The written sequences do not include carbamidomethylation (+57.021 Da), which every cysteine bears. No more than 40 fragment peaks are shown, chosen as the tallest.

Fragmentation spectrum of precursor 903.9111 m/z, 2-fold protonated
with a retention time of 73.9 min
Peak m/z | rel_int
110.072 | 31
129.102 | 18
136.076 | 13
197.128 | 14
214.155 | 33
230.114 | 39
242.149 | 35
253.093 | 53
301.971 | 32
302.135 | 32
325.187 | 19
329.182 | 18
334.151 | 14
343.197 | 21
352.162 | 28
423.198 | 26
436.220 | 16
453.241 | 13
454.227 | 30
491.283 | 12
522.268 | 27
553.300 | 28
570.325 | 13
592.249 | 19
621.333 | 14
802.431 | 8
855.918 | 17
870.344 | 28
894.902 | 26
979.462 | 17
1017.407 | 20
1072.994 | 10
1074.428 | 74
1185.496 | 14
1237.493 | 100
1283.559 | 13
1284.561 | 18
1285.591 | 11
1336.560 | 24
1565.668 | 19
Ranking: {"QLTQVYGFYDECQR": 0.99}
Mods: only the fixed ones
Mass error: +1.9 ppm
Cleavages seen: 8 of 13
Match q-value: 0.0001
Order taken from the database: Q1-L2, Y9-D10, E11-R14
Annotation:
1237.49,y(9)
1074.43,y(8)
230.11,int(TQ)
242.15,b(2)
214.16,a(2)
454.23,b(4)-NH3
870.34,y(6)
553.30,b(5)-NH3
894.90,p-H2O(2+)
1336.56,y(10)
343.20,b(3)
1017.41,y(7)
1565.67,y(12)
592.25,y(4)
325.19,b(3)-H2O
329.18,int(TQV)
136.08,immonium Y
453.24,b(4)-H2O
570.33,b(5)
Further peaks fit a co-eluting peptide: HDVAVVSEAAFENCEK/2 at m/z 902.91, with b(2) 253.09, b(3) 352.16, b(4) 423.20, b(5) 522.27, b(6) 621.33, y(11) 1283.56

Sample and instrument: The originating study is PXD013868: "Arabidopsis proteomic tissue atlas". Sample species: Arabidopsis thaliana. Sample conditions: strain: Columbia-0; genotype: wild type. The protease here was trypsin. How were the spectra acquired? On Q Exactive HF, using HCD.